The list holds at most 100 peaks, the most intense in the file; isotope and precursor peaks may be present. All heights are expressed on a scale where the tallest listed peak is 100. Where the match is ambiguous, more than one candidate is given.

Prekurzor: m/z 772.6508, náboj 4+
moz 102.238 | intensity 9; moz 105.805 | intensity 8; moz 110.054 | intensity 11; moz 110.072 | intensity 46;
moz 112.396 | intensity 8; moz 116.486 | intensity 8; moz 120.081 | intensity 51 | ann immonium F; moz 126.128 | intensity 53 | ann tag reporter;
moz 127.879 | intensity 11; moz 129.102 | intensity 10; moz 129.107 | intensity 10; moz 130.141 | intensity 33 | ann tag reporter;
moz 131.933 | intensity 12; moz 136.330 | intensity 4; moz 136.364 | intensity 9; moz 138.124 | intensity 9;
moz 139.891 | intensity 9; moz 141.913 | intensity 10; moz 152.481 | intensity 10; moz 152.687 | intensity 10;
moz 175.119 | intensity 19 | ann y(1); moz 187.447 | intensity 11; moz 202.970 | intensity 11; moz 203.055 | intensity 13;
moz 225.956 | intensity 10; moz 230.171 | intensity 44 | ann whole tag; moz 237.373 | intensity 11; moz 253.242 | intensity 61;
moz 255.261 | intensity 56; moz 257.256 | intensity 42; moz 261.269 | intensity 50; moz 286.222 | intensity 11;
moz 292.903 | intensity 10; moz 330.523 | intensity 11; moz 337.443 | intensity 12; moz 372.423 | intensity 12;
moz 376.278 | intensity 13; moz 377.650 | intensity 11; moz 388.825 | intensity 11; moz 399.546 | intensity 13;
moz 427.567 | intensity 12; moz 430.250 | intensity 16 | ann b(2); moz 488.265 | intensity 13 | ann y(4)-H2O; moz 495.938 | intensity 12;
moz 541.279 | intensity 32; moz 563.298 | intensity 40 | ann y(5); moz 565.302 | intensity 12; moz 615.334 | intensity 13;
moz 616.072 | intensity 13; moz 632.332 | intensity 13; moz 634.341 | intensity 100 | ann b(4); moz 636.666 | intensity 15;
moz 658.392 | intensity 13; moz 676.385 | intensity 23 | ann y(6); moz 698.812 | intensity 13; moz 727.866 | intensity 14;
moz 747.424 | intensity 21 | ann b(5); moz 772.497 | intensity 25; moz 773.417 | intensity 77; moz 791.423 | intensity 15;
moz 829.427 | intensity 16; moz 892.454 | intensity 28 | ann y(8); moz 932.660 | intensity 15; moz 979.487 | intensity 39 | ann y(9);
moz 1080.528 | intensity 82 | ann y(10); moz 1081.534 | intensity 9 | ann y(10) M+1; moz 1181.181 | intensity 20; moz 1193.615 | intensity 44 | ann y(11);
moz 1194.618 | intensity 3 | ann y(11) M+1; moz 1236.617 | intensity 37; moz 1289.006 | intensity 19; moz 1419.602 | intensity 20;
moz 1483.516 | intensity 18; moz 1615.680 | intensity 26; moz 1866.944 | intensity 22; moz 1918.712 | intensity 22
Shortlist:
* (+229.16)-EAFGLFDK(+229.16)DNNGQITSSELGTVMR, 90%
Backbone bonds with an ion: 10 of 23
Neutral mass: 3086.574 Da
Order not fixed by the main ion series: E1-A2, F3-G4, F6-Q13, S17-E18, G20-M23

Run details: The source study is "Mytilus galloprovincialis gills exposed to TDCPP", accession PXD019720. Sample origin: Mytilus galloprovincialis. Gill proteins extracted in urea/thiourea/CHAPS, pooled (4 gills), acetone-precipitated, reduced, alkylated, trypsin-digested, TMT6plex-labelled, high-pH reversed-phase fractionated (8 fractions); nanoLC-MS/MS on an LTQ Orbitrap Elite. Conditions of this sample: run type: fraction series; material: gills; mixed conditions: control, solvent control (acetone) and TDCPP 10 µg/L at 7 and 28 days; extract: high pH reversed-phase peptide fraction; fraction: fraction 5. Digestion enzyme: trypsin. Instrument for these spectra: LTQ Orbitrap Elite.